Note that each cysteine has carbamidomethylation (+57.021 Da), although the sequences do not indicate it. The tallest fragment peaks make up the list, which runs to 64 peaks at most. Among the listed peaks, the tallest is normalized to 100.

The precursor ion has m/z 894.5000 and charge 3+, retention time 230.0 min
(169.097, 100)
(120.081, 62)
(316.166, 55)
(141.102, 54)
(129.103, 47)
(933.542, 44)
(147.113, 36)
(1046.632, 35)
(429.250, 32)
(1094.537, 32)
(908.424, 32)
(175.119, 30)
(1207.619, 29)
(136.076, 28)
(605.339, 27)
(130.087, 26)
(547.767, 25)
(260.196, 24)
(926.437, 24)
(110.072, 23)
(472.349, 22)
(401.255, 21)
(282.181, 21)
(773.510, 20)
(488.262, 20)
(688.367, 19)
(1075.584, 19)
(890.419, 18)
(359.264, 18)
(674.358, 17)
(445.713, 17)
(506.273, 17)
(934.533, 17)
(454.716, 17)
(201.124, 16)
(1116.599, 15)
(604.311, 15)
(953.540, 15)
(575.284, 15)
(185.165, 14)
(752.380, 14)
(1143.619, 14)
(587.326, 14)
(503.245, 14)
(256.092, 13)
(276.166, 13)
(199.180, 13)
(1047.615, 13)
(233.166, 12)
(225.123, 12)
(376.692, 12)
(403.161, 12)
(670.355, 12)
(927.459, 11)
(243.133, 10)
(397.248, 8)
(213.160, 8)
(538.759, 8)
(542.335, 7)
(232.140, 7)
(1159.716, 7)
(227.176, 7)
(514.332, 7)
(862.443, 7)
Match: PAHSLVM[Oxidation]SSPALPAFLLCSTLLVIK
Probability: 99%
Molecular formula: C123H205N29O33S2
Theoretical neutral mass: 2680.4696 Da
Share of listed intensity explained: 75%
Bond coverage: 16 of 24
Source protein: Prostaglandin E synthase (PTGES, O14684)
Order not fixed by the main ion series: P1-A2, H3-L5, P10-A11, P13-A14, S19-L21
Annotation: 110.072 immonium H; 120.081 immonium F; 129.103 y1-H2O; 130.087 y1-NH3; 141.102 a2; 147.113 y1; 169.097 b2; 185.165 internal-LV-CO; 199.180 internal-LL-CO; 201.124 internal-SL; 213.160 internal-LV; 227.176 internal-LL; 260.196 y2; 282.181 internal-PAL; 316.166 internal-PAF; 359.264 y3; 376.692 b7 2+; 429.250 internal-LPAF; 454.716 b9-H2O 2+; 472.349 y4; 488.262 b5-H2O; 503.245 b10-H2O 2+; 506.273 b5; 538.759 b11-H2O 2+; 542.335 internal-PAFLL; 547.767 b11 2+; 587.326 b6-H2O; 604.311 b12 2+; 605.339 b6; 688.367 b14 2+; 752.380 b7; 773.510 y7; 862.443 b9-CH4SO; 908.424 b9-H2O; 926.437 b9; 933.542 y8; 1046.632 y9; 1094.537 b11; 1143.619 b12-CH4SO; 1159.716 y10; 1207.619 b12

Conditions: organism=Homo sapiens. The digestion used trypsin. How were the ions fragmented? By HCD.